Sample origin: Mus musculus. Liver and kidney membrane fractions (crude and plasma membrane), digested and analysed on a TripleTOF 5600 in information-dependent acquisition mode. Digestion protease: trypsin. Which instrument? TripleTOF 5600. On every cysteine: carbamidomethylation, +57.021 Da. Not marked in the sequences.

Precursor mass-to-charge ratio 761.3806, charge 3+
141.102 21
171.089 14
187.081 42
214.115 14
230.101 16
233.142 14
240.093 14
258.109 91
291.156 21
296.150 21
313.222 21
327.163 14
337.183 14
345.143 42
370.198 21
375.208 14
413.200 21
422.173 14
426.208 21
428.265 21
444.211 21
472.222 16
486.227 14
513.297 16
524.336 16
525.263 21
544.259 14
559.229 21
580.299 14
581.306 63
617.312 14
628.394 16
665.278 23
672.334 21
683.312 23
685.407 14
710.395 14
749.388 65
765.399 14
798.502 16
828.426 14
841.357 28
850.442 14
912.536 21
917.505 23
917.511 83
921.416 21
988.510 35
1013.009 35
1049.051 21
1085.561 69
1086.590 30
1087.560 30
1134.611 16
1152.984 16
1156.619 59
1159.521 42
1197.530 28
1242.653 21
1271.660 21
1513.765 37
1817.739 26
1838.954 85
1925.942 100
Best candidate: DAAVSPDLGAGGDAPAPAPAPAHTR
Confidence: 90%
Share of listed intensity explained: 31%
Protein: Diacylglycerol O-acyltransferase 1 (Dgat1, Q9Z2A7)
Protein positions: 36-60
Taxon: Mus musculus
Neutral mass: 2281.120 Da
Order taken from the database: D1-A3, P6-L8, G9-G12, P15-A16, P17-A18, P19-A20, P21-R25
Assignments:
mz,ion
240.093,b3-H2O
258.109,b3
291.156,y5^2
375.208,y7^2
413.200,int. SPDL
444.211,b5
581.306,y5
917.505,y9
1013.009,y22^2
1156.619,y12
1197.530,b14
1271.660,y13
1513.765,y17
1925.942,y21